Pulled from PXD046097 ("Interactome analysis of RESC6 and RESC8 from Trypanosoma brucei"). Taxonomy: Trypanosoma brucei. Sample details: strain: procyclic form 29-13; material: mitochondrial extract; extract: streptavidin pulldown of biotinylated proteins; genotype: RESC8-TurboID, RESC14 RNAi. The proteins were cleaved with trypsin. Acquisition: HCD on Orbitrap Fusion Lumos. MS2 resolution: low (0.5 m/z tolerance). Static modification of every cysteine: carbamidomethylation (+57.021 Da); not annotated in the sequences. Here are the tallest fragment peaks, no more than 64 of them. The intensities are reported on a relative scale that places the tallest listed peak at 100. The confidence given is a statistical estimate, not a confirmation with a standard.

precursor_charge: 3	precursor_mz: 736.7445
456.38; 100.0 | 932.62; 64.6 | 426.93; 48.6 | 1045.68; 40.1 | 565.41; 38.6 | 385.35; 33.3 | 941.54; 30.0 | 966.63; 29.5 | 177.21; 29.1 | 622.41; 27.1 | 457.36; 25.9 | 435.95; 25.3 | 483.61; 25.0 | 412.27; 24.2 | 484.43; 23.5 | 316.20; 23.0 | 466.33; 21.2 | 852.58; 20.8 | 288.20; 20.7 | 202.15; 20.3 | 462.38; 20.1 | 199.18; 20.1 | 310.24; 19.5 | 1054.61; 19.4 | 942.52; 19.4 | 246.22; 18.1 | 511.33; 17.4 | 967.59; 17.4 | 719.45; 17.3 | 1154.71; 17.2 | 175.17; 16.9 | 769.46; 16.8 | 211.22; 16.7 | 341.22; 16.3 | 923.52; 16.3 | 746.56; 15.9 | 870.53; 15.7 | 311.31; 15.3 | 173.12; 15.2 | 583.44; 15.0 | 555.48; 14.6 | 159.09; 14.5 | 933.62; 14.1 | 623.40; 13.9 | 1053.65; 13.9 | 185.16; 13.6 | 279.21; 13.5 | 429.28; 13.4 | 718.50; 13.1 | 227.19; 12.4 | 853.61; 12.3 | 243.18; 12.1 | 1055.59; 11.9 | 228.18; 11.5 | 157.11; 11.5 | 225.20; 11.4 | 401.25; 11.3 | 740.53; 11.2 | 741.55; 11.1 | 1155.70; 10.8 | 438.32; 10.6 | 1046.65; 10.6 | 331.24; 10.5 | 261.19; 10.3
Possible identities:
1. HSAGLVGFTAITSPENAVPLVK (0.99)
Modified residues: none | Cleavages seen: 15 of 21 | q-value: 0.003 | Organism: Trypanosoma brucei
Peak annotations:
456.38; 100.0 <y4> | 932.62; 64.6 <n/a> | 426.93; 48.6 <b9-H2O++> | 1045.68; 40.1 <n/a> | 565.41; 38.6 <b6> | 385.35; 33.3 <b8++> | 941.54; 30.0 <b10> | 966.63; 29.5 <y9> | 177.21; 29.1 <b4++> | 622.41; 27.1 <b7> | 457.36; 25.9 <y4 iso1> | 435.95; 25.3 <b9++> | 483.61; 25.0 <n/a> | 412.27; 24.2 <n/a> | 484.43; 23.5 <n/a> | 316.20; 23.0 <n/a> | 466.33; 21.2 <b5> | 852.58; 20.8 <y8-NH3 or b9-H2O> | 288.20; 20.7 <n/a> | 202.15; 20.3 <n/a> | 462.38; 20.1 <n/a> | 199.18; 20.1 <n/a> | 310.24; 19.5 <n/a> | 1054.61; 19.4 <b11> | 942.52; 19.4 <b10 iso1> | 246.22; 18.1 <y2> | 511.33; 17.4 <n/a> | 967.59; 17.4 <y9 iso1> | 719.45; 17.3 <n/a> | 1154.71; 17.2 <y11> | 175.17; 16.9 <n/a> | 769.46; 16.8 <b8> | 211.22; 16.7 <n/a> | 341.22; 16.3 <n/a> | 923.52; 16.3 <b10-H2O> | 746.56; 15.9 <n/a> | 870.53; 15.7 <b9> | 311.31; 15.3 <n/a> | 173.12; 15.2 <n/a> | 583.44; 15.0 <n/a> | 555.48; 14.6 <y5> | 159.09; 14.5 <n/a> | 933.62; 14.1 <n/a> | 623.40; 13.9 <b7 iso1> | 1053.65; 13.9 <y10> | 185.16; 13.6 <n/a> | 279.21; 13.5 <n/a> | 429.28; 13.4 <n/a> | 718.50; 13.1 <n/a> | 227.19; 12.4 <n/a> | 853.61; 12.3 <n/a> | 243.18; 12.1 <n/a> | 1055.59; 11.9 <b11 iso1> | 228.18; 11.5 <n/a> | 157.11; 11.5 <n/a> | 225.20; 11.4 <b2> | 401.25; 11.3 <n/a> | 740.53; 11.2 <y7> | 741.55; 11.1 <n/a> | 1155.70; 10.8 <n/a> | 438.32; 10.6 <y4-H2O or a5> | 1046.65; 10.6 <n/a> | 331.24; 10.5 <n/a> | 261.19; 10.3 <n/a>